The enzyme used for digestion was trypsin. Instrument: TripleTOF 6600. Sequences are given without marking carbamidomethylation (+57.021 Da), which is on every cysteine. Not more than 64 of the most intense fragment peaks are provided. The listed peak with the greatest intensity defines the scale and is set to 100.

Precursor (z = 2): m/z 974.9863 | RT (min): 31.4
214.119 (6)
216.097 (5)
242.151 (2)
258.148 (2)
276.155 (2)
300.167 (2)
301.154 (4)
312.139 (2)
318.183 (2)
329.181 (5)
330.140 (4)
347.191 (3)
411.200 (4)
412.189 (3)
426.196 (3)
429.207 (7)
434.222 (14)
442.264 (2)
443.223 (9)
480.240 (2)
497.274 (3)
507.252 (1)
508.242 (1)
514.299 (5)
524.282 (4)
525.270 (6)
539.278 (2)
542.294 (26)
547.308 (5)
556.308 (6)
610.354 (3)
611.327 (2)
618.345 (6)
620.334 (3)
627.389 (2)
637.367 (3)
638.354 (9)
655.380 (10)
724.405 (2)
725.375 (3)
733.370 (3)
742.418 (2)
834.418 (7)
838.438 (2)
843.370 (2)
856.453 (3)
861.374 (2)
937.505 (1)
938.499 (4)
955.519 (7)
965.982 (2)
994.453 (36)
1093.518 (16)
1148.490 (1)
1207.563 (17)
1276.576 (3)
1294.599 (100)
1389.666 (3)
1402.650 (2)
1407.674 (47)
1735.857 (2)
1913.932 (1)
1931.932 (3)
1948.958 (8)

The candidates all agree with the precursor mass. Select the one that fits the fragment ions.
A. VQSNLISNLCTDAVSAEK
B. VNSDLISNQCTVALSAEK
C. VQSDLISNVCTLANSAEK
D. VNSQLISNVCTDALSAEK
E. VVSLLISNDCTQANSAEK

Candidate D. Matched fragment ions of the b and y series: 12 for A, 9 for B, 3 for C, 22 for D and 3 for E.

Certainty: secure
What each peak is: {"214.119": "b2", "216.097": "internal SQ", "242.151": "internal QL", "258.148": "y2-H2O", "276.155": "y2", "301.154": "b3", "329.181": "y3-H2O", "330.140": "internal NSQ", "347.191": "y3", "411.200": "b4-H2O", "412.189": "b4-NH3", "429.207": "b4", "434.222": "y4", "442.264": "internal SQLI", "443.223": "internal NSQL", "514.299": "a5", "524.282": "b5-H2O", "525.270": "b5-NH3", "542.294": "b5", "547.308": "y5", "618.345": "y6", "637.367": "b6-H2O", "638.354": "b6-NH3", "655.380": "b6", "724.405": "b7-H2O", "725.375": "b7-NH3", "733.370": "y7", "742.418": "b7", "834.418": "y8", "838.438": "b8-H2O", "856.453": "b8", "937.505": "b9-H2O", "938.499": "b9-NH3", "955.519": "b9", "965.982": "p-H2O++", "994.453": "y9", "1093.518": "y10", "1207.563": "y11", "1276.576": "y12-H2O", "1294.599": "y12", "1389.666": "y13-H2O", "1402.650": "b13", "1407.674": "y13", "1735.857": "y16", "1948.958": "p"}